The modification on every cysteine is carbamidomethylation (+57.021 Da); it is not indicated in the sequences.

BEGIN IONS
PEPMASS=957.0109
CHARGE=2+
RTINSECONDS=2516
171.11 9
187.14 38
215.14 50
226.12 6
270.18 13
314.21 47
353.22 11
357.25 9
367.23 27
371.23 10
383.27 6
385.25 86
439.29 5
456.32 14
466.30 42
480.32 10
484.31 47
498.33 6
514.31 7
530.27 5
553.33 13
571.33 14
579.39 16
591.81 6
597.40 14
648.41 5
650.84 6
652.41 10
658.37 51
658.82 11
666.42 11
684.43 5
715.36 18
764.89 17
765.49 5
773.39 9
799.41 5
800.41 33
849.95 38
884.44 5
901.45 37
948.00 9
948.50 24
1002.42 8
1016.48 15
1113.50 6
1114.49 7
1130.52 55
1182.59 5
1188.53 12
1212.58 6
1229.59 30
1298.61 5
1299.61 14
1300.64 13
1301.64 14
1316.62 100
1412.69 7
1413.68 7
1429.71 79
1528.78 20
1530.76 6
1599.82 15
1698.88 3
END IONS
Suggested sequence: TIVAVLSVNDQDSGPNRK (confidence 0.99)
PTMs: none
Chemical formula: C80H137N25O29
Intensity explained: 87%
Neutral mass: 1912.007 Da
Order not shown by the fragments: T1-I2, P15-K18
Fragment matches: 171.11 [int VA], 187.14 [a2], 215.14 [b2], 270.18 [int VAV], 314.21 [b3], 357.25 [a4], 367.23 [b4-18], 371.23 [int AVLS], 383.27 [int IVAV], 385.25 [b4], 456.32 [a5], 466.30 [b5-18], 484.31 [b5], 514.31 [y4], 571.33 [y5], 579.39 [b6-18], 597.40 [b6], 658.37 [y6], 658.82 [y12^2], 666.42 [b7-18], 684.43 [b7], 715.36 [y13^2], 764.89 [y14^2], 765.49 [b8-18], 773.39 [y7], 800.41 [y15^2], 849.95 [y16^2], 901.45 [y8], 948.00 [prec-18^2], 948.50 [prec-17^2], 1016.48 [y9], 1113.50 [y10-17], 1114.49 [y10-17 M+1], 1130.52 [y10], 1229.59 [y11], 1298.61 [y12-18], 1299.61 [y12-17], 1316.62 [y12], 1412.69 [y13-17], 1413.68 [y13-17 M+1], 1429.71 [y13], 1528.78 [y14], 1599.82 [y15], 1698.88 [y16]

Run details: Material from Homo sapiens was analysed. Fragmentation: HCD.